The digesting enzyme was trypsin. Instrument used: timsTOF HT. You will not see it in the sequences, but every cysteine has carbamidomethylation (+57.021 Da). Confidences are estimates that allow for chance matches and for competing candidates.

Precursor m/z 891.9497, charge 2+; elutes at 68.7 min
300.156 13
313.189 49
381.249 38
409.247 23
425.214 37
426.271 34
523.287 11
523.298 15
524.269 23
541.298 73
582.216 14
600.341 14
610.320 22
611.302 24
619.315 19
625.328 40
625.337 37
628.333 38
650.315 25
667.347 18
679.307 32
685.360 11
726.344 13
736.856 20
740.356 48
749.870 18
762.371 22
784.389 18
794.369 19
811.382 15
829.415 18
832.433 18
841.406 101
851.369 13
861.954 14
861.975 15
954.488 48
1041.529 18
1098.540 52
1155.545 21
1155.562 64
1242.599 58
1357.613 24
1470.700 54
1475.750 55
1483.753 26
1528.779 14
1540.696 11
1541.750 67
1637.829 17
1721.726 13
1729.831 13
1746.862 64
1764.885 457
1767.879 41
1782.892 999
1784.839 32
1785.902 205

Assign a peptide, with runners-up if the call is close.
1. QLALDSGGSLTDSLSYR	very strong

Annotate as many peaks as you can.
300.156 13 internal ALD
313.189 49 b3
381.249 38 none
409.247 23 b4-NH3
425.214 37 y3
426.271 34 b4
523.287 11 b5-H2O
523.298 15 none
524.269 23 b5-NH3
541.298 73 b5
582.216 14 none
600.341 14 none
610.320 22 b6-H2O
611.302 24 b6-NH3
619.315 19 none
625.328 40 y5
625.337 37 none
628.333 38 b6
650.315 25 none
667.347 18 b7-H2O
679.307 32 y13^2
685.360 11 b7
726.344 13 none
736.856 20 none
740.356 48 y6
749.870 18 none
762.371 22 y15-H2O^2
784.389 18 none
794.369 19 none
811.382 15 b9-H2O
829.415 18 b9
832.433 18 none
841.406 101 y7
851.369 13 none
861.954 14 none
861.975 15 none
954.488 48 y8
1041.529 18 y9
1098.540 52 y10
1155.545 21 none
1155.562 64 y11
1242.599 58 y12
1357.613 24 y13
1470.700 54 y14
1475.750 55 none
1483.753 26 none
1528.779 14 none
1540.696 11 none
1541.750 67 y15
1637.829 17 y16-NH3
1721.726 13 none
1729.831 13 none
1746.862 64 none
1764.885 457 none
1767.879 41 none
1782.892 999 prec
1784.839 32 none
1785.902 205 none

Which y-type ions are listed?
y3, y5, y6, y7, y8, y9, y10, y11, y12, y13, y14 and y15.

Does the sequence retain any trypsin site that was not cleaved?
The peptide contains none.

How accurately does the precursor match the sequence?
Since the calculated m/z is 891.9471, the error works out to +3.0 ppm.

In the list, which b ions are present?
b3, b4, b5, b6, b7 and b9.